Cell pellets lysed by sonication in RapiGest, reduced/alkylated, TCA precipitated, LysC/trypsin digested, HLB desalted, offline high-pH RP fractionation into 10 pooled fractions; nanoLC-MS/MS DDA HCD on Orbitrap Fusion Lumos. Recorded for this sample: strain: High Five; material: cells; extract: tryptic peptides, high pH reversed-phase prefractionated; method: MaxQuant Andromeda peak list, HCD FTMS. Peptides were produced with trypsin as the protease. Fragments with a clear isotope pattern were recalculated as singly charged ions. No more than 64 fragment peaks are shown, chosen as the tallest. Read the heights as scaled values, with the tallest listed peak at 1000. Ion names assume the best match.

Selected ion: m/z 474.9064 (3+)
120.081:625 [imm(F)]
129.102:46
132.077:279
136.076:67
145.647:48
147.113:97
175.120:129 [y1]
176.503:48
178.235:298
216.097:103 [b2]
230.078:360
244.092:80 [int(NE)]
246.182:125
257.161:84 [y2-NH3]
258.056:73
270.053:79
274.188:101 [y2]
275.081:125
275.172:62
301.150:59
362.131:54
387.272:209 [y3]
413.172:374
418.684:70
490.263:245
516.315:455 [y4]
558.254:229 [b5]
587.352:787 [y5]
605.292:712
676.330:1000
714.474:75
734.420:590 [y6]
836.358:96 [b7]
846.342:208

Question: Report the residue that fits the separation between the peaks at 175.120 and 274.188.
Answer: Difference 99.068, in line with valine (V) (residue mass 99.068).

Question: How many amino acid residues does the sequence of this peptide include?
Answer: A total of 12 residues.

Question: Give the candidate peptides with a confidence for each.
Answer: TNVNEMFAEIVR - 99%

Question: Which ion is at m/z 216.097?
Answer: m/z 216.097, ion b2, the first 2 residues (TN), charge 1+.

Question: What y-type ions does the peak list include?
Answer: y1, y2, y3, y4, y5 and y6.

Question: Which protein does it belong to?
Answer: small monomeric GTPase (LOC118274275, A0A2H1W197, Spodoptera frugiperda), residues 151 to 162 (other genes whose proteins hold it: 1).

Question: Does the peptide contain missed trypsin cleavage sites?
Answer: Count: 0.